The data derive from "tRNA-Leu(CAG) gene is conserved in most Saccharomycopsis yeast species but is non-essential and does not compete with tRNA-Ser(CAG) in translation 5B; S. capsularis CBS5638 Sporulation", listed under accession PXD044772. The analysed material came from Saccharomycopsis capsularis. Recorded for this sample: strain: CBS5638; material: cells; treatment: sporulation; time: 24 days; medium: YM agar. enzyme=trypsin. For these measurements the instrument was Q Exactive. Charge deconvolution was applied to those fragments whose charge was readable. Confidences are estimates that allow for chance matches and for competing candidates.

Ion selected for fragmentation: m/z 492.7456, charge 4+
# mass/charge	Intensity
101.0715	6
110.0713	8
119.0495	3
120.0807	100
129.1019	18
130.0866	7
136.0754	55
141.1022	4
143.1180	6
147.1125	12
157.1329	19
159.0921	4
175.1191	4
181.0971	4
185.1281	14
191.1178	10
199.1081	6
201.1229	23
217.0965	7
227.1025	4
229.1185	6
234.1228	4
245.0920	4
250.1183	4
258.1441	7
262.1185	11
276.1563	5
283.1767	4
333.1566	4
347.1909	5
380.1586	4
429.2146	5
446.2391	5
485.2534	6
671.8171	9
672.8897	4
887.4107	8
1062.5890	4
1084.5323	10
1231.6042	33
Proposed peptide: LAFNYQFDSIREHAEK (very strong, 99%)
Monoisotopic mass: 1966.9537 Da
Mass error: -0.2 ppm
Share of listed intensity explained: 80%
Bonds covered: 8 of 15
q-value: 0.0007
From protein: Lipid-binding protein (DASC09_013650, A0AAV5QI27)
Position in protein: 197-212
Residues the ladder does not order: L1-A2, F3-N4, Y5-Q6, S9-H13
Assigned peaks: imm F at 120.0807, imm Y at 136.0754, y10 at 1231.6042, internal-SI at 201.1229, a2 at 157.1329, y1-H2O at 129.1019, b2 at 185.1281, y1 at 147.1125, internal-FN at 262.1185, y9 at 1084.5323, y11-NH3^2 at 671.8171, imm H at 110.0713, y2-H2O at 258.1441, y1-NH3 at 130.0866, y8^2 at 485.2534, imm Q at 101.0715, b4-NH3 at 429.2146, y3 at 347.1909, y2 at 276.1563, b4 at 446.2391, internal-FN-CO at 234.1228, internal-AFN at 333.1566